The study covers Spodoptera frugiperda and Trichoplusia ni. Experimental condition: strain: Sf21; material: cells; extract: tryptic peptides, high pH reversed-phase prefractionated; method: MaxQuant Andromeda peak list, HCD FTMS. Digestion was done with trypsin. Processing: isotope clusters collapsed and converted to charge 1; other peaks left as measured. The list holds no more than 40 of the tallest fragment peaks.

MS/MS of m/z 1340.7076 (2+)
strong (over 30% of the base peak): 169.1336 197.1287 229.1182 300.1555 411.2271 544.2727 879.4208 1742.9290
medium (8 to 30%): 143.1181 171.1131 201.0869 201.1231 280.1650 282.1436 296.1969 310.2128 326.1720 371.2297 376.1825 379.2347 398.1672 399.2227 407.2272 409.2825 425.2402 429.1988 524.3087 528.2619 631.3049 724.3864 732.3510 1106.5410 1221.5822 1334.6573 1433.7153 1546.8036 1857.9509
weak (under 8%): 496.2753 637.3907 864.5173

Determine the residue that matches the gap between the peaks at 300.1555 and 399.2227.
The separation is 99.0672, consistent with valine (V) at residue mass 99.0684.

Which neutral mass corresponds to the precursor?
The expression (m/z − 1.00728) × 2 evaluates to 2679.401 Da.

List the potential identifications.
VEAVEPVVDPVLVLDNIFTSPANDK
Conf.: 0.99
Not ruled out: none close

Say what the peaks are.
143.1181: int AV-CO
169.1336: int PV-CO
171.1131: int AV
197.1287: int PV
201.0869: int EA
201.1231: a2
229.1182: b2
282.1436: b3-H2O
296.1969: int PVV
300.1555: b3
310.2128: int PVL
326.1720: int VEP
371.2297: a4
376.1825: y3
398.1672: int PAND
399.2227: b4
409.2825: int PVLV
425.2402: int VEPV
429.1988: int EAVE
528.2619: b5
544.2727: y5
631.3049: y6
637.3907: int PVLVLD
724.3864: b7
732.3510: y7
879.4208: y8
1106.5410: y10
1221.5822: y11
1334.6573: y12
1433.7153: y13
1546.8036: y14
1742.9290: y16
1857.9509: y17

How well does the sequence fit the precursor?
Compared with the calculated m/z (1340.7076), the error amounts to 0.0 ppm.